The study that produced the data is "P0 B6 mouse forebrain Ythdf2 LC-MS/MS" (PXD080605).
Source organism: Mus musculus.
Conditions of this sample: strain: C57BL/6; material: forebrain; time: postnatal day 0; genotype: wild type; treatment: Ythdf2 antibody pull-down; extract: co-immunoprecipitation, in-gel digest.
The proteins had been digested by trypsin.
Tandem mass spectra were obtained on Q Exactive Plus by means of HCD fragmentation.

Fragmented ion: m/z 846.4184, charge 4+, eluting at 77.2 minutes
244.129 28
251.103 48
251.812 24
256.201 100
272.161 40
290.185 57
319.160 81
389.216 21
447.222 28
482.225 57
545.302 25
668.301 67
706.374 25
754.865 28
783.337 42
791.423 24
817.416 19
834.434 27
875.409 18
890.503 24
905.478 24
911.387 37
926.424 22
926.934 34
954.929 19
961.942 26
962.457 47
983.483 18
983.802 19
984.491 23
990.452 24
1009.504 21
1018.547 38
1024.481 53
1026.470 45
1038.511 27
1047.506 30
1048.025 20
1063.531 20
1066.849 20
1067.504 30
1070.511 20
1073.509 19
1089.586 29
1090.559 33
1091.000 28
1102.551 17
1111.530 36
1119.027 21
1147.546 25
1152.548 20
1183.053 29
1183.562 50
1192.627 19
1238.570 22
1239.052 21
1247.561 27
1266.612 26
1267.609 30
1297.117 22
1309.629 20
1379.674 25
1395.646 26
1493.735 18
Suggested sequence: LASYLDKVQALEEANNDLENKIQDWYD[+57.0215]K
Posterior probability: 70%
Next best: none
Precursor neutral mass: 3381.644 Da
Matched peaks:
* 244.129 = DK internal
* 251.103 = SY internal
* 272.161 = b3
* 319.160 = y2
* 482.225 = y3
* 545.302 = b10(2+)
* 668.301 = y4
* 754.865 = y11(2+)
* 783.337 = y5
* 791.423 = b7
* 890.503 = b8
* 911.387 = y6
* 926.424 = y14(2+)
* 961.942 = y15(2+)
* 983.483 = y24(3+)
* 1018.547 = b9
* 1024.481 = y7
* 1026.470 = y16(2+)
* 1066.849 = y26(3+)
* 1089.586 = b10
* 1091.000 = y17(2+)
* 1147.546 = y18(2+)
* 1152.548 = y8
* 1183.053 = y19(2+)
* 1183.562 = y19(2+) isotope
* 1238.570 = y20-NH3(2+)
* 1266.612 = y9
* 1267.609 = y9 isotope
* 1395.646 = y10